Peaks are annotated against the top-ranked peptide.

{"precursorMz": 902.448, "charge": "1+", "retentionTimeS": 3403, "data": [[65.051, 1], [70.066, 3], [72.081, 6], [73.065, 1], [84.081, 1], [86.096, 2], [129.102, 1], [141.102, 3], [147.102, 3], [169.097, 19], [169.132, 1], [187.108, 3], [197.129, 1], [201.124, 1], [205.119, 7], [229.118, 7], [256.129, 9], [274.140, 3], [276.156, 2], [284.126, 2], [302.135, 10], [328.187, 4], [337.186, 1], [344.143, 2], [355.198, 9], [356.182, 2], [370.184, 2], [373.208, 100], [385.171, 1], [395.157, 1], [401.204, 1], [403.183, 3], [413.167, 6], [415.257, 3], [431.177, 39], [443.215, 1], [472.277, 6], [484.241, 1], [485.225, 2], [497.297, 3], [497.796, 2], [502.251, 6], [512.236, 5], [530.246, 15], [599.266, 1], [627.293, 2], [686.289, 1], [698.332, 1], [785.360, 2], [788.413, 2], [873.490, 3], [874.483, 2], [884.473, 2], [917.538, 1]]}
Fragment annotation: 205.119 y(2), 276.156 y(3), 373.208 y(4), 472.277 y(5), 302.135 b(3), 431.177 b(4), 530.246 b(5), 627.293 b(6), 698.332 b(7), 187.108 y(2)-H2O, 355.198 y(4)-H2O, 413.167 b(4)-H2O, 512.236 b(5)-H2O, 274.140 a(3), 403.183 a(4), 502.251 a(5), 141.102 PA-CO internal, 169.097 PA internal, 169.132 VP-CO internal, 197.129 VP internal, 201.124 VE-CO internal, 229.118 VE internal, 256.129 PAS internal, 328.187 VEV internal, 344.143 DVE internal, 443.215 DVEV internal, 70.066 Imm-P, 72.081 Imm-V
Top candidate: SDVEVPASV [confident]
Molecular formula: C38H63N9O16
Theoretical neutral mass: 901.4393 Da
Intensity explained: 86%
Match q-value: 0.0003
Observed mass: 901.441 Da
Order taken from the database: S1-V3, S8-V9

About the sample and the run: Sample: Homo sapiens. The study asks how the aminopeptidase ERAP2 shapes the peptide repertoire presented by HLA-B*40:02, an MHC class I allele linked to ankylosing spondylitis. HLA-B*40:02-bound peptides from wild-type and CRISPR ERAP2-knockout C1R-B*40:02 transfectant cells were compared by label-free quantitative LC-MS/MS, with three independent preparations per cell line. Recorded for this sample: strain: HMy2.C1R transfected with HLA-B*40:02; material: B lymphoblastoid cells; extract: HLA class I-bound peptides (W6/32 immunoaffinity, acid elution). Digestion: none; peptides measured without protease treatment. Instrument = Q Exactive; fragmentation = HCD.